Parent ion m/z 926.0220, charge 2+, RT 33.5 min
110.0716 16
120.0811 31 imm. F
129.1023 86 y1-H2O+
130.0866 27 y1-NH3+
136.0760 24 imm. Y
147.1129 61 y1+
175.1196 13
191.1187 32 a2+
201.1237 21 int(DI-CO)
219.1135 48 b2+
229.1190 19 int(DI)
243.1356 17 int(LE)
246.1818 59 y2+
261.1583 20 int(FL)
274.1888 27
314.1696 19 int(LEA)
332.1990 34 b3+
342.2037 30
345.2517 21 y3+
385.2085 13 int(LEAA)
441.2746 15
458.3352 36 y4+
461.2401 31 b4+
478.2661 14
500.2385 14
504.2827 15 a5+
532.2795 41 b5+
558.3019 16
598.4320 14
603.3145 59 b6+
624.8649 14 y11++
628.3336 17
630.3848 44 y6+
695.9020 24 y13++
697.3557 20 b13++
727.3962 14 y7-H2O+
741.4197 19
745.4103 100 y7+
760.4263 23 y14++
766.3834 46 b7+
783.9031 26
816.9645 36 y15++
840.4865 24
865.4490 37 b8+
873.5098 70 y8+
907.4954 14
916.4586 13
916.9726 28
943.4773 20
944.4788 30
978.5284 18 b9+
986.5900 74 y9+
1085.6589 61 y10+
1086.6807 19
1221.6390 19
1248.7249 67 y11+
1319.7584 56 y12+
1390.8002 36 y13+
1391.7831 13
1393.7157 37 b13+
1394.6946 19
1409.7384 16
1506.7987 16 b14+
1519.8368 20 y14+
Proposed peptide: AFLEAAYVLKN[+0.9840]GDIVVK (prob. 0.99)
Molecular formula: C87H139N19O25 | Theoretical neutral mass: 1850.0190 Da | Intensity explained: 78% | From protein: Tungsten containing formylmethanofuran dehydrogenase, subunit A (fwdA, Q6LXU8) | Position in protein: 484-500 | Protein's organism: Methanococcus maripaludis | Measured neutral mass: 1850.029 Da | Order not shown by the fragments: A1-F2, G12-D13

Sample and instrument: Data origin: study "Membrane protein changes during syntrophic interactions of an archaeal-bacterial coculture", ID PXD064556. Organisms in this study: Nitratidesulfovibrio vulgaris str. Hildenborough and Methanococcus maripaludis S2. The sample: treatment: monoculture; material: whole cells; medium: CCMA medium, anaerobic, 37 °C; time: stationary phase. For digestion, trypsin was used. Mass spectrometer Orbitrap Exploris 480, fragmentation HCD.